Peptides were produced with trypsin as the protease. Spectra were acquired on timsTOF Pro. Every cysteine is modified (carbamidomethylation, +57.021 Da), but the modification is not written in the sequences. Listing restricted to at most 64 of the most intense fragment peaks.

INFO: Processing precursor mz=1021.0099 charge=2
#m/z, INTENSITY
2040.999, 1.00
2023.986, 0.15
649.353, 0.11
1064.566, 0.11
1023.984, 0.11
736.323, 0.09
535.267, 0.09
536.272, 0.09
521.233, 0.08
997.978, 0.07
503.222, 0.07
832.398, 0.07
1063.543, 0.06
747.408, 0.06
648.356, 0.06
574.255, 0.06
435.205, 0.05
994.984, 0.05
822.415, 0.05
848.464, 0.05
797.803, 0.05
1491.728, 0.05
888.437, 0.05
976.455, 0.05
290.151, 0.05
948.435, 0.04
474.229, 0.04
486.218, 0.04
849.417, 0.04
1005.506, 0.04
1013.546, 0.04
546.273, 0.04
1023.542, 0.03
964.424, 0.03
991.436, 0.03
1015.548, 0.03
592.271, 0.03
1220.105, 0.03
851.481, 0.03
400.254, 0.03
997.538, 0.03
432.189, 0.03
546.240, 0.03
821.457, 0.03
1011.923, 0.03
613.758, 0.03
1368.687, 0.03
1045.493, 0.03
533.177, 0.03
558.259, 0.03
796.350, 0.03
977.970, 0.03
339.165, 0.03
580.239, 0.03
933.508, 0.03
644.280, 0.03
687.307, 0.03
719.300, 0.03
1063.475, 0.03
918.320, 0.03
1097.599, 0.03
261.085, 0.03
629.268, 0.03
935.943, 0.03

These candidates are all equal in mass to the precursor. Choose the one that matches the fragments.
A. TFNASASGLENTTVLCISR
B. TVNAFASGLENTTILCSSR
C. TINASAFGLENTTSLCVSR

Candidate A. b and y ions with a match: 9 for A, 0 for B and 1 for C.

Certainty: 99%
Assignments: [(535.267, "y4"), (648.356, "y5"), (747.408, "y6"), (848.464, "y7"), (1063.543, "y9"), (521.233, "b5"), (592.271, "b6"), (736.323, "b8"), (849.417, "b9"), (888.437, "y17-NH3^2+"), (503.222, "b5-H2O"), (574.255, "b6-H2O"), (719.300, "b8-NH3"), (832.398, "b9-NH3"), (2040.999, "precursor")]